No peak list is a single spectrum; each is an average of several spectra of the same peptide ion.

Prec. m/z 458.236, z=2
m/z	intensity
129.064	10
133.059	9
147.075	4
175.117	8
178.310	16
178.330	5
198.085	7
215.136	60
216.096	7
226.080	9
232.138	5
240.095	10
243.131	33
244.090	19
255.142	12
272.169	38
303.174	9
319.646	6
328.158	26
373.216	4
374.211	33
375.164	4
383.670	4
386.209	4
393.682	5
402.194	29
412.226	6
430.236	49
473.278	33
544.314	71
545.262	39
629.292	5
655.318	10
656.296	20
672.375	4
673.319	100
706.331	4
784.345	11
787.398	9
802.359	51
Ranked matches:
* GAN[Deamidated]QAVAAGR (confidence 99%)
Formula: C36H62N14O14; Matched intensity: 27%; Backbone bonds with an ion: 8 of 9; Protein: Ribokinase (rbsK, P0A9J6); Taxon: Escherichia coli; Stretches of unproven order: G1-A2
Assigned peaks: b2 (129.064), y1 (175.117), a3 (216.096), b3-H2O (226.080), y2 (232.138), b3 (244.090), y3 (303.174), y4 (374.211), y5 (473.278), y6 (544.314), y7 (672.375), y8 (787.398)

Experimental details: This sample is of Escherichia coli origin. Spectra were acquired by HCD fragmentation.